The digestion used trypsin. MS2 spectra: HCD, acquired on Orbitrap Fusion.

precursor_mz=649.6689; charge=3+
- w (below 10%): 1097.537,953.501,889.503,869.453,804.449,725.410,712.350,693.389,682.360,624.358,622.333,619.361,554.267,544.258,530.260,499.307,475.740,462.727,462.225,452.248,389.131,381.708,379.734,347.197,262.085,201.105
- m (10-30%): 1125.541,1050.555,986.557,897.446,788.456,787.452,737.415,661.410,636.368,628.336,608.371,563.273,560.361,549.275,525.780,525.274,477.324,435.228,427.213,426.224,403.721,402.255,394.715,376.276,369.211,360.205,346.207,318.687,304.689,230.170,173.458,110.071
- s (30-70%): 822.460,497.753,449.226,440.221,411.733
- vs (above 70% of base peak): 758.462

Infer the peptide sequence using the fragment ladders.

Charge 3+ and m/z 649.6689 put the neutral mass of the precursor at 1945.985 Da.

y series from the C-terminal end, starting value H2O + H+ (19.018):
y1 376.276: +357.258 = K(+229.16)
y2 477.324: +101.048 = T
y3 624.358: +147.034 = M(+15.99)
y4 725.410: +101.052 = T
y5 822.460: +97.050 = P
y6 953.501: +131.041 = M
y7 1050.555: +97.054 = P
From the last y ion up to MH+: 896.44 = a gap, left open

b ions read from the N-terminal end; the starting point is a proton (1.007):
b2 402.255: +401.248 = a mass that would fit A + T, after taking off the terminal +229.16
b3 499.307: +97.052 = P
b4 636.368: +137.061 = H
b5 737.415: +101.047 = T
b6 897.446: +160.031 = C(+57.02)
b8 1125.541: +228.095 = a mass that would fit D + L/I, or E + V, or M + P, or N + N

These steps get as far as <gap 401.248>PHTC(cam)PMPTM(ox)TK(tmt), leaving the gaps open.

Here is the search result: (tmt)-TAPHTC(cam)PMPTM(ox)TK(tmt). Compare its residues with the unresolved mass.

- (tmt)-TA: calculated 401.248, observed 401.248
Calculated mass 1945.983 Da; observed 1945.985 Da.

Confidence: very high
Annotation:
ion	m/z
y1	376.276
y2	477.324
y3	624.358
y4	725.410
y5	822.460
y5 2+	411.733
y6	953.501
y7	1050.555
y7 2+	525.780
b2	402.255
b3	499.307
b4	636.368
b4 2+	318.687
b5	737.415
b5 2+	369.211
b6	897.446
b6 2+	449.226
b7 2+	497.753
b8	1125.541
b8 2+	563.273
y3-CH4SO	560.361
y4-CH4SO	661.410
y5-CH4SO	758.462
y5-H2O	804.449
y5-CH4SO 2+	379.734
y6-CH4SO	889.503
y7-CH4SO	986.557
b5-H2O 2+	360.205
b6-H2O 2+	440.221
b8-H2O 2+	554.267
a4	608.371
a6	869.453
a8	1097.537
precursor-CH4SO 3+	628.336
int TC(cam)	262.085
int C(cam)PM	389.131
immonium H	110.071
tag ion	230.170